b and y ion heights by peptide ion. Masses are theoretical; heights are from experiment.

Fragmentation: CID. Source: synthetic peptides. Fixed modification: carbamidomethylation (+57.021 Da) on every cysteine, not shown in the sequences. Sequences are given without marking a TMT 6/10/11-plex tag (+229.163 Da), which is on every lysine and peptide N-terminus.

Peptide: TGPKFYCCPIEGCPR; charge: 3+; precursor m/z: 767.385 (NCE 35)
272.172 6 y2
331.218 9 b1
388.239 5 b2
414.705 3 y7++
421.779 14 b4++
432.202 4 y3
485.292 2 b3
489.224 59 y4
495.313 25 b5++
574.736 7 y9++
576.845 20 b6++
618.266 22 y5
656.268 27 y10++
729.802 19 y11++
731.350 46 y6
736.875 100 b8++
785.402 5 b9++
828.403 92 y7
841.944 27 b10++
842.550 17 b4
906.465 76 b11++
908.431 8 y12++
934.976 19 b12++
956.957 25 y13++
985.468 55 y14++
988.434 24 y8
989.618 14 b5
1014.991 26 b13++
1063.517 24 b14++
1148.465 21 y9
1152.682 5 b6
1311.528 11 y10
1312.712 8 b7
1458.596 4 y11
1472.743 4 b8

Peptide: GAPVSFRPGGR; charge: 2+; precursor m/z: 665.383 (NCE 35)
287.192 36 b1
289.162 8 y3
358.229 84 b2
386.215 100 y4
455.282 4 b3
472.779 100 b7++
486.772 12 y9++
521.306 4 b8++
522.291 12 y10++
542.316 12 y5
549.817 4 b9++
554.350 32 b4
578.327 100 b10++
641.382 40 b5
689.384 8 y6
776.416 20 y7
788.450 28 b6
875.485 8 y8
944.552 80 b7
972.537 44 y9
1041.604 4 b8
1043.574 12 y10
1098.626 4 b9
1155.647 32 b10

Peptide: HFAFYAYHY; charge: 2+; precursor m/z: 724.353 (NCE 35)
319.140 23 y2
366.705 2 b4++
367.229 5 b1
448.237 14 b5++
482.203 8 y3
483.755 32 b6++
514.298 5 b2
541.243 2 y8++
553.241 6 y4
565.287 9 b7++
585.335 8 b3
633.817 83 b8++
732.403 9 b4
863.372 4 y6
895.466 15 b5
934.409 4 y7
966.503 42 b6
1081.478 6 y8
1129.567 100 b7

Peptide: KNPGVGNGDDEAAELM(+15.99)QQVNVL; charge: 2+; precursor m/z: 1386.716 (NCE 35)
572.340 2 y5
587.428 17 b1
700.399 7 y6
701.471 43 b2
771.402 5 b11++
798.524 3 b3
806.920 4 b12++
842.439 5 b13++
847.434 2 y7
855.545 6 b4
906.960 20 b14++
954.614 26 b5
960.518 3 y8
963.502 22 b15++
1011.635 9 b6
1037.020 16 b16++
1101.049 14 b17++
1125.678 23 b7
1160.598 8 y10
1165.078 56 b18++
1182.700 50 b8
1214.613 51 b19++
1231.635 13 y11
1271.634 70 b20++
1297.726 62 b9
1321.168 100 b21++
1360.678 4 y12
1412.753 48 b10
1475.705 1 y13
1541.796 18 b11
1612.833 17 b12
1647.753 2 y15
1683.870 23 b13
1761.796 1 y16
1812.913 26 b14
1818.817 5 y17
1925.997 21 b15
1974.907 1 y19